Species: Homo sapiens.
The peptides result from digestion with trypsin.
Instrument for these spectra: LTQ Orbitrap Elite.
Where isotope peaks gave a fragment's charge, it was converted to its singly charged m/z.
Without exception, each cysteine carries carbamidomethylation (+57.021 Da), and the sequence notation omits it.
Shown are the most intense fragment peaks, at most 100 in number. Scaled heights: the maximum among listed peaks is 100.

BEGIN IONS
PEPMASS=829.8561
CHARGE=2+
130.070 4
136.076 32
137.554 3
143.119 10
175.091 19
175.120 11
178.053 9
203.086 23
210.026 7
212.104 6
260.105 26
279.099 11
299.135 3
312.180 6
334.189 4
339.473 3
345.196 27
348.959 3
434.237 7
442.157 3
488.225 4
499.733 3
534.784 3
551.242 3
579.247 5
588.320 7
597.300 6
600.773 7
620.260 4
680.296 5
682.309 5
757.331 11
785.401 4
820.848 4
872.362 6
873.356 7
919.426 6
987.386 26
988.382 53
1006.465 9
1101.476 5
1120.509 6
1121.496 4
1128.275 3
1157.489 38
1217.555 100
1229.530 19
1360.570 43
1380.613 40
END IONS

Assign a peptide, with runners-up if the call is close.
YDYPNSSEDYIHR
Estimated confidence: 0.99
Next best: nothing close

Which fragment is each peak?
immonium Y: 136.076
y1: 175.120
b2: 279.099
internal PNS: 299.135
y2: 312.180
b3: 442.157
y4: 588.320
y10-NH3++: 600.773
y11-NH3++: 682.309
precursor-H2O++: 820.848
y7: 919.426
y8: 1006.465
y9: 1120.509
y10: 1217.555
y11: 1380.613

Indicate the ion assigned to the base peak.
The peak at m/z 1217.555 belongs to y10, i.e. the last 10 residues (PNSSEDYIHR), charge 1+.

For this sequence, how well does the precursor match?
Taking 829.8577 as the calculated m/z, the error equals -1.9 ppm.

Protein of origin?
Probable ATP-dependent RNA helicase DDX5 (DDX5, P17844), residues 416 to 428.